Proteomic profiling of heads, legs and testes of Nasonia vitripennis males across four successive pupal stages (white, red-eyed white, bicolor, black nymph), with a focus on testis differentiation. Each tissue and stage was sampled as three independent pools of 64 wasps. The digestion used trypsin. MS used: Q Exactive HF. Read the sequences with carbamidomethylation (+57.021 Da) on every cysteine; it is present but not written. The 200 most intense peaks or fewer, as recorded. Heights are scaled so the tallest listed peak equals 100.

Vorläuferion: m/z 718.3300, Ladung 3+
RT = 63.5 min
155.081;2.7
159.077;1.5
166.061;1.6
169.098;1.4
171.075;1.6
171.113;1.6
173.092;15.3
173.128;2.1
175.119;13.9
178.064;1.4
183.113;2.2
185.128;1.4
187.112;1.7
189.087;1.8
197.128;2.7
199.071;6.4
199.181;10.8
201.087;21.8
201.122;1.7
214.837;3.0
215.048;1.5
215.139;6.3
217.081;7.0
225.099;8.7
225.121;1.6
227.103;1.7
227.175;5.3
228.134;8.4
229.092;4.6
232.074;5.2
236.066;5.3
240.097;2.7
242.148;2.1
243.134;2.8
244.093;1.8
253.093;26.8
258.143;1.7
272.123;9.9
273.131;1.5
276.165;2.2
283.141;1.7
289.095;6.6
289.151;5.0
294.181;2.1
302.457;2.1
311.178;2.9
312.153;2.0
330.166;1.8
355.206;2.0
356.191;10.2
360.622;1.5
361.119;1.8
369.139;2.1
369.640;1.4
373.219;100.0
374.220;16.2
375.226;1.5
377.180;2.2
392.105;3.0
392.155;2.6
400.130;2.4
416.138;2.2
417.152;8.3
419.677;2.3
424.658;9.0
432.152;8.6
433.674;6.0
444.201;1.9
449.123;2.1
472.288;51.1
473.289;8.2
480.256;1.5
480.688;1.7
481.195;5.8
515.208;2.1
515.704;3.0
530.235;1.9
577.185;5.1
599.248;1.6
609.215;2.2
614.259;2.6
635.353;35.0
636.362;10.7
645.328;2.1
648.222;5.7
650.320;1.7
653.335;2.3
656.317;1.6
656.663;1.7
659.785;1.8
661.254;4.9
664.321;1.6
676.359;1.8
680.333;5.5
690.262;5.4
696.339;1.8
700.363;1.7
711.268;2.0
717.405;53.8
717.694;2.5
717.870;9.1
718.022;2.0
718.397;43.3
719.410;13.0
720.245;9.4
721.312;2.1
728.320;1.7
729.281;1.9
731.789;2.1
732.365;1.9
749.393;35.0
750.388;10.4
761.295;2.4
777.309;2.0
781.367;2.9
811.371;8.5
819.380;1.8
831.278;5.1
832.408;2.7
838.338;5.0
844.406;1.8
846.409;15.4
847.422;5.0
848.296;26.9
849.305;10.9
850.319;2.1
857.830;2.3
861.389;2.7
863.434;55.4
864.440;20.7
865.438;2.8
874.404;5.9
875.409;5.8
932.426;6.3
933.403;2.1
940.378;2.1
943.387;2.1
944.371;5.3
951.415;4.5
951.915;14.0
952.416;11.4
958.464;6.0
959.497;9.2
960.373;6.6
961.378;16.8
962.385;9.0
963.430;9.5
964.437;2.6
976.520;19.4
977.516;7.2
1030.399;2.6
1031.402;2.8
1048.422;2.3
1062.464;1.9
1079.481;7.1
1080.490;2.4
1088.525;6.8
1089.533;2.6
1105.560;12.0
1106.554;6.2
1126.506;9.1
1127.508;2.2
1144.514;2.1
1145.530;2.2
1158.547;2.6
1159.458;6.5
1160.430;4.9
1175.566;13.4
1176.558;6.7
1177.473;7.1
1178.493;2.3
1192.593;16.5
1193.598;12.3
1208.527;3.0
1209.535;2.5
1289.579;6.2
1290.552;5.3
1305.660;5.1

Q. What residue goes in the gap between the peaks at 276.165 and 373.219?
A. Subtraction gives 97.054, which matches the residue mass of proline (P) (97.053).

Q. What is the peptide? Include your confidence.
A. AEACCQQLSELNNYVPTR
Reliability: 99%
Not ruled out: none

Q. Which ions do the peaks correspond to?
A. y3 = 373.219 | y7 = 863.434 | y4 = 472.288 | y6 = 749.393 | y5 = 635.353 | b7 = 848.296 | b2 = 201.087 | y7 M+1 = 864.440 | y8 = 976.520 | b8 = 961.378 | y10 = 1192.593 | y3 M+1 = 374.220 | y7-NH3 = 846.409 | a2 = 173.092 | y1 = 175.119 | y10-NH3 = 1175.566 | y10 M+1 = 1193.598 | y9 = 1105.560 | b7 M+1 = 849.305 | y5 M+1 = 636.362 | y3-NH3 = 356.191 | b3 = 272.123 | b6 = 720.245 | y8-NH3 = 959.497 | b8 M+1 = 962.385 | b4 = 432.152 | y4-NH3²⁺ = 228.134 | int(CQQ) = 417.152 | y4 M+1 = 473.289 | y8 M+1 = 977.516 | b10 = 1177.473 | int(SE) = 217.081 | y9-NH3 = 1088.525 | int(CQ) = 289.095 | b10-H2O = 1159.458 | int(SE-H2O) = 199.071 | y15-H2O²⁺ = 932.426 | int(EL-CO) = 215.139 | y9 M+1 = 1106.554 | b8-NH3 = 944.371 | b11 = 1290.552 | int(AC) = 232.074 | b7-NH3 = 831.278 | y11 = 1305.660 | int(CCQQ) = 577.185 | b10-NH3 = 1160.430 | int(NN) = 229.092 | int(ACC) = 392.105 | y7 M+2 = 865.438 | int(EL) = 243.134 | b9-NH3 = 1031.402 | int(VP) = 197.128 | b9-H2O = 1030.399 | int(NNY) = 392.155 | y9-NH3 M+1 = 1089.533 | b9 = 1048.422 | y11²⁺ = 653.335 | int(LS-H2O) = 183.113 | int(NYV) = 377.180 | y2 = 276.165 | b8-H2O = 943.387 | int(QL) = 242.148 | int(CCQ) = 449.123 | int(LS-CO) = 173.128 | int(LSE-H2O) = 312.153 | y3-H2O = 355.206 | y6-NH3 = 732.365 | int(CQQL) = 530.235 | int(SE-CO) = 189.087 | int(LSE) = 330.166 | int(EAC) = 361.119 | y3²⁺ = 187.112 | int(LS) = 201.122 | int(EL-H2O) = 225.121 | y8-NH3²⁺ = 480.256 | y3 M+2 = 375.226